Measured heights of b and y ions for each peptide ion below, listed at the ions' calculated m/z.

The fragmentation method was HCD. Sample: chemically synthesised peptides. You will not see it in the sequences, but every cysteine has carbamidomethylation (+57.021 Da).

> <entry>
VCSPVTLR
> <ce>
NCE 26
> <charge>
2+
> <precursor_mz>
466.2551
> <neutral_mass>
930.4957
# Product m/z	norm. int.	ion
672.4039	100.0	y6
585.3719	43.0	y5
260.1064	35.0	b2
832.4346	18.0	y7
416.7209	16.0	y7^2
347.1384	8.0	b3
293.1896	7.0	y5^2
389.2507	4.0	y3
336.7056	3.0	y6^2
488.3191	3.0	y4
175.1190	1.0	y1
$$$$

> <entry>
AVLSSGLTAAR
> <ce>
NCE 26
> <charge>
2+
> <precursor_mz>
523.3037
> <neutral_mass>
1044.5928
# Product m/z	norm. int.	ion
762.4105	100.0	y8
875.4945	79.0	y9
171.1128	51.0	b2
675.3784	49.0	y7
588.3464	32.0	y6
438.2509	26.0	y9^2
284.1969	22.0	b3
418.2408	14.0	y4
371.2289	8.0	b4
531.3250	7.0	y5
317.1932	5.0	y3
246.1561	3.0	y2
458.2609	3.0	b5
175.1190	2.0	y1
338.1928	2.0	y7^2
381.7089	2.0	y8^2
487.7851	2.0	y10^2
515.2824	2.0	b6
628.3665	2.0	b7
$$$$

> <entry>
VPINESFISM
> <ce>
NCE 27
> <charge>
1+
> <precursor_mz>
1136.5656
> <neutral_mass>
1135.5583
# Product m/z	norm. int.	ion
900.4825	100.0	b8
787.3985	83.0	b7
553.2980	59.0	b5
640.3301	40.0	b6
424.2554	19.0	b4
987.5146	17.0	b9
1037.4972	15.0	y9
197.1284	9.0	b2
310.2125	7.0	b3
827.3604	7.0	y7
350.1744	3.0	y3
713.3174	3.0	y6
237.0903	2.0	y2
497.2428	2.0	y4
584.2748	2.0	y5
$$$$

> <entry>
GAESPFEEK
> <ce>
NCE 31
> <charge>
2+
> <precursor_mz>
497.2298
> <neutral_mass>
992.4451
# Product m/z	norm. int.	ion
649.3192	100.0	y5
736.3512	77.0	y6
129.0659	60.0	b2
325.1632	46.0	y5^2
865.3938	39.0	y7
276.1554	21.0	y2
405.1980	20.0	y3
552.2664	18.0	y4
147.1128	13.0	y1
258.1085	13.0	b3
345.1405	5.0	b4
368.6792	3.0	y6^2
$$$$

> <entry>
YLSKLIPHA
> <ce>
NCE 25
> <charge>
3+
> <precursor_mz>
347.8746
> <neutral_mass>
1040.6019
# Product m/z	norm. int.	ion
324.1666	100.0	y3
439.7766	67.0	y8^2
383.2345	56.0	y7^2
550.3348	28.0	y5
227.1139	25.0	y2
339.7185	20.0	y6^2
437.2507	17.0	y4
277.1547	8.0	b2
605.3657	8.0	b5
678.4297	8.0	y6
765.4617	8.0	y7
364.1867	2.0	b3
492.2816	2.0	b4
246.6445	1.0	b4^2
303.1865	1.0	b5^2
$$$$

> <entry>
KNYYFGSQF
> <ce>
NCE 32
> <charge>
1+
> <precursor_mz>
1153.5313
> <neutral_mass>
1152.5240
# Product m/z	norm. int.	ion
569.2719	100.0	b4
716.3402	98.0	b5
406.2085	85.0	b3
988.4523	51.0	b8
860.3937	50.0	b7
243.1452	48.0	b2
585.2667	43.0	y5
773.3617	42.0	b6
294.1448	23.0	y2
748.3301	19.0	y6
438.1983	17.0	y4
381.1768	13.0	y3
911.3934	11.0	y7
$$$$

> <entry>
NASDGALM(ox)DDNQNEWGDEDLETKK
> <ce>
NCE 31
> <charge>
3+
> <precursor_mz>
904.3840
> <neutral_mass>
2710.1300
# Product m/z	norm. int.	ion
186.0873	100.0	b2
1034.5000	81.0	y9
1220.5793	54.0	y10
376.2554	38.0	y3
618.3821	35.0	y5
862.4517	28.0	y7
505.2980	22.0	y4
733.4091	21.0	y6
1463.6649	19.0	y12
977.4786	18.0	y8
275.2078	17.0	y2
147.1128	16.0	y1
1349.6219	16.0	y11
1041.9315	13.0	y17^2
516.2049	12.0	b6
968.4138	10.0	y16^2
1098.4735	10.0	y18^2
1162.5028	9.0	y20^2
610.7933	8.0	y10^2
273.1194	7.0	b3
388.1463	6.0	b4
517.7537	6.0	y9^2
445.1678	5.0	b5
853.3868	5.0	y14^2
910.9003	5.0	y15^2
1263.5322	5.0	y22^2
1705.7664	5.0	y14
629.2889	4.0	b7
776.3243	4.0	b8
1006.3782	3.0	b10
1120.4211	3.0	b11
1133.9921	3.0	y19^2
1591.7235	2.0	y13
1820.7933	2.0	y15
$$$$

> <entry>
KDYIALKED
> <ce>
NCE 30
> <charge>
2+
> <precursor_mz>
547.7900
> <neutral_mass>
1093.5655
# Product m/z	norm. int.	ion
391.1823	100.0	y3
704.3978	85.0	b6
575.3035	80.0	y5
481.2713	72.5	b8^2
244.1292	60.0	b2
966.4778	50.0	y8
851.4509	42.5	y7
504.2664	40.0	y4
591.3137	40.0	b5
520.2766	37.5	b4
263.0874	35.0	y2
688.3876	35.0	y6
832.4927	32.5	b7
407.1925	30.0	b3
134.0448	12.5	y1
416.7500	2.5	b7^2
$$$$

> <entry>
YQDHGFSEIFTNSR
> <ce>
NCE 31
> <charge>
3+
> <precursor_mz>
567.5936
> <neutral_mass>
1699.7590
# Product m/z	norm. int.	ion
624.3100	100.0	y5
477.2416	70.0	y4
964.3795	43.0	b8
376.1939	20.0	y3
737.3940	18.0	y6
1077.4636	13.0	b9
748.3049	10.0	b6
312.6586	6.0	y5^2
835.3369	6.0	b7
175.1190	5.0	y1
262.1510	5.0	y2
482.6934	5.0	b8^2
544.2150	5.0	b4
601.2365	4.0	b5
866.4366	3.0	y7
292.1292	2.0	b2
953.4687	2.0	y8
239.1244	1.0	y4^2
369.2007	1.0	y6^2
418.1721	1.0	b7^2
705.3259	1.0	y12^2
$$$$

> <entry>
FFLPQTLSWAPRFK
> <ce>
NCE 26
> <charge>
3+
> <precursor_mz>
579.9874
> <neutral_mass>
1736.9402
# Product m/z	norm. int.	ion
665.8669	100.0	y11^2
722.4090	52.0	y12^2
295.1441	39.0	b2
547.3351	9.0	y4
891.4835	9.0	y7
795.9432	8.0	y13^2
408.2282	5.0	b3
618.3722	5.0	y5
617.3406	4.0	y10^2
804.4515	4.0	y6
1105.6152	4.0	y9
1004.5676	3.0	y8
446.2454	2.0	y7^2
553.3113	2.0	y9^2
$$$$